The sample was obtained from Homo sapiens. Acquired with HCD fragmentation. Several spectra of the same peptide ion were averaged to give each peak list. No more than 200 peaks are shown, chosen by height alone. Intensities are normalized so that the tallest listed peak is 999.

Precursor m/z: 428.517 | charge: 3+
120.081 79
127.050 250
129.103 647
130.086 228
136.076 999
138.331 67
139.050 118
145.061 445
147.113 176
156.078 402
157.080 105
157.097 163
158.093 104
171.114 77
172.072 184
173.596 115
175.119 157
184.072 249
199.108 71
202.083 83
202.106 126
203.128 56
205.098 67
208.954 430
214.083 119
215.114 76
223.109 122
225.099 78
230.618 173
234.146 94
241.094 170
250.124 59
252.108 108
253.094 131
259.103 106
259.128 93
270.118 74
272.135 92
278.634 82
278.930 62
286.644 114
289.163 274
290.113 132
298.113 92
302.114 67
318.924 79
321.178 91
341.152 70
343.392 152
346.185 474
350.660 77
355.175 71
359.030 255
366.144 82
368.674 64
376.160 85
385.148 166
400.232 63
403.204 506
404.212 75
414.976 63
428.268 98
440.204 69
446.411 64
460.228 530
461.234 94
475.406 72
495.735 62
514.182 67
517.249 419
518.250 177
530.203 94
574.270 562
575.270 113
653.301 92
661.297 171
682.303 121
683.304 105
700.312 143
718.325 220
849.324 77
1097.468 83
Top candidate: GSGGGSYGSGGGGGGGR 99%
Share of listed intensity explained: 56%
Bond coverage: 12 of 16
Organism: Homo sapiens
Order not shown by the fragments: G1-S2, G5-Y7
Fragment ions: 127.050 b2-H2O+ | 136.076 imm Y | 145.061 b2+ | 158.093 y1-NH3+ | 172.072 int. GGG | 173.596 y4++ | 175.119 y1+ | 184.072 b3-H2O+ | 202.083 b3+ | 202.106 y5++ | 215.114 y2-NH3+ | 230.618 y6++ | 241.094 b4-H2O+ | 259.103 b4+ | 259.128 y7++ | 272.135 y3-NH3+ | 289.163 y3+ | 298.113 b5-H2O+ | 346.185 y4+ | 350.660 y10-H2O++ | 385.148 b6-H2O+ | 403.204 y5+ | 404.212 y5+ isotope | 460.228 y6+ | 461.234 y6+ isotope | 517.249 y7+ | 518.250 y7+ isotope | 574.270 y8+ | 575.270 y8+ isotope | 661.297 y9+ | 700.312 y10-H2O+ | 718.325 y10+